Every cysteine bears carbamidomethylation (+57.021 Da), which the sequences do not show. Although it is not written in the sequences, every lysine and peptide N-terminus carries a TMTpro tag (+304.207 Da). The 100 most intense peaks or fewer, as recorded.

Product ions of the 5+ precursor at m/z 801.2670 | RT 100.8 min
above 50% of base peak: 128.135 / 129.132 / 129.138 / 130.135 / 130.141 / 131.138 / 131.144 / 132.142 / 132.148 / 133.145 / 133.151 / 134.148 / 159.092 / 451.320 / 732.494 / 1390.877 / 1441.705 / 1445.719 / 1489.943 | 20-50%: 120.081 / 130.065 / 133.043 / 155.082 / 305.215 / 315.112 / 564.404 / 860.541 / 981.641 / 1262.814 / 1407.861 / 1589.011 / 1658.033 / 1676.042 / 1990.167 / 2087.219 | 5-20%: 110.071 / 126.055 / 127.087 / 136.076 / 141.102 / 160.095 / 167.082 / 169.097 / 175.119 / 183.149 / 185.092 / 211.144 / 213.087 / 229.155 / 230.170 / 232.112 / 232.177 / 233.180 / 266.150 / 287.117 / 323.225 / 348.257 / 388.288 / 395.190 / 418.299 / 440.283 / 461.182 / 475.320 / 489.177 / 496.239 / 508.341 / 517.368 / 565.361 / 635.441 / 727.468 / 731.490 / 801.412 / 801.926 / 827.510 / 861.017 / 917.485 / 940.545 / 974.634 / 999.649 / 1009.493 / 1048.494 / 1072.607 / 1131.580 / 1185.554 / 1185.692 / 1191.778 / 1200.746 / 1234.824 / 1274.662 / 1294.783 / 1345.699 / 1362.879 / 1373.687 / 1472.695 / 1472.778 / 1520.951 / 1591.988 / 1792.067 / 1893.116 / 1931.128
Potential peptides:
* MLKPLAQVVSWSQAGVEPSVMGVGPIPAIK, 90%
Mods: only the fixed ones
Elemental formula: C165[13C]21H308N38[15N]6O47S2
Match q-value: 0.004
Residues the ladder does not order: M1-K3, P4-L5, W11-V23, G24-I26
Assigned peaks:
| m/z | ion |
|---|---|
| 130.135 | reporter |
| 128.135 | reporter |
| 129.132 | reporter |
| 131.138 | reporter |
| 134.148 | reporter |
| 132.148 | reporter |
| 133.145 | reporter |
| 130.141 | reporter |
| 131.144 | reporter |
| 129.138 | reporter |
| 132.142 | reporter |
| 133.151 | reporter |
| 732.494 | y4 |
| 451.320 | y1 |
| 1390.877 | b7 |
| 1489.943 | b8 |
| 159.092 | immonium W |
| 981.641 | b3 |
| 564.404 | y2 |
| 1589.011 | b9 |
| 1658.033 | b10-H2O |
| 1676.042 | b10 |
| 1262.814 | b6 |
| 305.215 | whole tag |
| 1191.778 | b5 |
| 635.441 | y3 |
| 1931.128 | b12-H2O |
| 1362.879 | a7 |
| 160.095 | immonium W iso1 |
| 999.649 | y7 |
| 1234.824 | a6 |

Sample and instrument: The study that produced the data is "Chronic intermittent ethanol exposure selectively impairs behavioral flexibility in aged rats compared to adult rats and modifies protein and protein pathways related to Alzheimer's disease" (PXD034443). The sample was sourced from Rattus norvegicus. Protein digestion was performed with trypsin. The peptides were measured on Q Exactive HF.